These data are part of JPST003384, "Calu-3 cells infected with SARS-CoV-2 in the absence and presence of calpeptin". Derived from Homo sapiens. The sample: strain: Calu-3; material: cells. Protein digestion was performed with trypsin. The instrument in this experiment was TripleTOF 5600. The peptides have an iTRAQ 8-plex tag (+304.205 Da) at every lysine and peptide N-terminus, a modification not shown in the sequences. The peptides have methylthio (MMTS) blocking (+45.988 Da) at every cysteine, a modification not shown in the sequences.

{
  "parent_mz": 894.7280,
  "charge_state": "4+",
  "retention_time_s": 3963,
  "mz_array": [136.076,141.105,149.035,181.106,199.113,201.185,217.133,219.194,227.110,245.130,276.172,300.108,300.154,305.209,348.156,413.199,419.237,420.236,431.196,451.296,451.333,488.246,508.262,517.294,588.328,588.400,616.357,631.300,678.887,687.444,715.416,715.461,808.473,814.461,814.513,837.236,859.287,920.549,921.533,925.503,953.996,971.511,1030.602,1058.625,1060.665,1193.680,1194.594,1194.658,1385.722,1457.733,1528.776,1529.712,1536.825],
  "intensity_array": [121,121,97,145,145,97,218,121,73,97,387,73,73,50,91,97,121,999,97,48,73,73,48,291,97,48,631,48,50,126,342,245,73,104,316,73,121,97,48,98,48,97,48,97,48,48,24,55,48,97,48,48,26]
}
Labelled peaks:
ion	m/z
imm(Y)	136.08
internal PF-CO	217.13
internal PF	245.13
y2	276.17
internal AEV	300.15
internal FAE	348.16
b1	420.24
internal PTMT	431.20
y4	488.25
b2	517.29
y8-H2O²⁺	588.33
b3	616.36
b4	715.42
b5	814.51
y5	920.55
b7	1058.63
y10	1457.73
y11	1528.78
Sequence: DPVVVPFPTMTFAEVLATYGTDKPDTR
Assignment confidence: strong, 90%
PTMs: only the fixed ones
Precursor mass error: -0.4 ppm
Share of listed intensity explained: 60%
Species: Homo sapiens
Measured neutral mass: 3574.883 Da